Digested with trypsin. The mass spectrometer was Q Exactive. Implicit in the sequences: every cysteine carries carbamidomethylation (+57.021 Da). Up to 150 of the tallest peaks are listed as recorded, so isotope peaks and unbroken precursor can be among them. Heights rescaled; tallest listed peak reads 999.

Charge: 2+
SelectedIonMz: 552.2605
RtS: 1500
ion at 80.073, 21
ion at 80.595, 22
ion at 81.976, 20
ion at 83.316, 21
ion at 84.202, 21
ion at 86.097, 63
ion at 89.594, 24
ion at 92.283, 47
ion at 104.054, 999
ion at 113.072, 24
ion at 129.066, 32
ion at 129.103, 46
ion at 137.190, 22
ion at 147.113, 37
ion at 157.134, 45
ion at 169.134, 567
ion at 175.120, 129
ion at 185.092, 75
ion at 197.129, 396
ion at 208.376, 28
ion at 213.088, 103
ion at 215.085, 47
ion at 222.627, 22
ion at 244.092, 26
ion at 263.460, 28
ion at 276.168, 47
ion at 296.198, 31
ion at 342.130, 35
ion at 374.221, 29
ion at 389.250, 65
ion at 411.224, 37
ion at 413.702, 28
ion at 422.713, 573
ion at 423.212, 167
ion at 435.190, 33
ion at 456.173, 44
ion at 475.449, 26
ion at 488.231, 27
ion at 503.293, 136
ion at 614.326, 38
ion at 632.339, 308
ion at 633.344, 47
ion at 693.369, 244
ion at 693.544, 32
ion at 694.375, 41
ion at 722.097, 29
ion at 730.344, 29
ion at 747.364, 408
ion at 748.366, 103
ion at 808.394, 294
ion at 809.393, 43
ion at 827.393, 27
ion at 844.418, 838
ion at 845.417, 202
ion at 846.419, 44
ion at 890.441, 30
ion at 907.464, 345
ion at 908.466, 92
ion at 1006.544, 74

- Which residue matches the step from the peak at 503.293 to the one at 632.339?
  The gap amounts to 129.046; the matching residue is glutamate (E) at residue mass 129.043.

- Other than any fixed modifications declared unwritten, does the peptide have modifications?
  Negative.

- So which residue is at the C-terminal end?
  R, arginine.

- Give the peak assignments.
  immonium L/I = 86.10, immonium M = 104.05, b2 = 129.07, y1 = 175.12, internal PD-CO = 185.09, internal PD = 213.09, internal EN = 244.09, y2 = 276.17, internal PDE = 342.13, y3 = 389.25, y7-H2O²⁺ = 413.70, y7²⁺ = 422.71, y7²⁺ M+1 = 423.21, internal PDEN = 456.17, y8²⁺ = 488.23, y4 = 503.29, y5-H2O = 614.33, y5 = 632.34, y5 M+1 = 633.34, y6-NH3 = 730.34, y6 = 747.36, y6 M+1 = 748.37, y7-NH3 = 827.39, y7 = 844.42, y7 M+1 = 845.42, y7 M+2 = 846.42

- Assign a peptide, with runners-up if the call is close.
  AGMPDENITR
Match probability: 99%
Next best: none close

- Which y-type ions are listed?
  y1, y2, y3, y4, y5, y6, y7 and y8.

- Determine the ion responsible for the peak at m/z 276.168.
  The peak at m/z 276.168 is y2: the last 2 residues (TR), charge 1+.

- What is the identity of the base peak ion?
  For m/z 104.054, the assignment is immonium M: the immonium ion of methionine.